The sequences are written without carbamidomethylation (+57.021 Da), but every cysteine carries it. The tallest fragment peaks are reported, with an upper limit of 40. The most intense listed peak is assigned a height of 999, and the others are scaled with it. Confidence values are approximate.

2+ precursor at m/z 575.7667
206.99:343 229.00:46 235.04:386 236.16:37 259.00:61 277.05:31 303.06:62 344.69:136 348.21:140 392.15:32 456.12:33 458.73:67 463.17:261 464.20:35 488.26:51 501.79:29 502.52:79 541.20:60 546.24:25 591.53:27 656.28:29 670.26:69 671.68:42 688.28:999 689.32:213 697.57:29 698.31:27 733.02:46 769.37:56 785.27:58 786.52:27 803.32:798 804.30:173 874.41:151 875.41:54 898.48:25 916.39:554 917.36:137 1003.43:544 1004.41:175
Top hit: AYIDPDKAEE
Probability: 0.99
Mods: none; Formula: C50H75N11O20; Matched intensity: 87%; Bonds covered: 5 of 9; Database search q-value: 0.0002; Taxon: Schizosaccharomyces pombe; Precursor neutral mass: 1149.519 Da
Identified fragments: [(277.05, "y2"), (688.28, "y6"), (344.69, "y6(2+)"), (803.32, "y7"), (916.39, "y8"), (458.73, "y8(2+)"), (235.04, "b2"), (463.17, "b4"), (874.41, "b8"), (1003.43, "b9"), (259.00, "y2-H2O"), (670.26, "y6-H2O"), (898.48, "y8-H2O"), (206.99, "a2"), (348.21, "b3 or y3"), (464.20, "b4 iso1"), (689.32, "y6 iso1"), (804.30, "y7 iso1"), (875.41, "b8 iso1"), (917.36, "y8 iso1"), (1004.41, "b9 iso1")]

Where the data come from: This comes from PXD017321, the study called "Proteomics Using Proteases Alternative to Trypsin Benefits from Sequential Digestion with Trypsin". Species sampled: Schizosaccharomyces pombe OY26. Conditions of this sample: strain: oy26; material: whole cell lysate; extract: in-gel digest with GluC. Proteins were proteolysed with Glu-C. Peptides were fragmented with CID and the spectra were recorded on LTQ Orbitrap Elite. The fragment scans are low resolution (about ±0.5 m/z).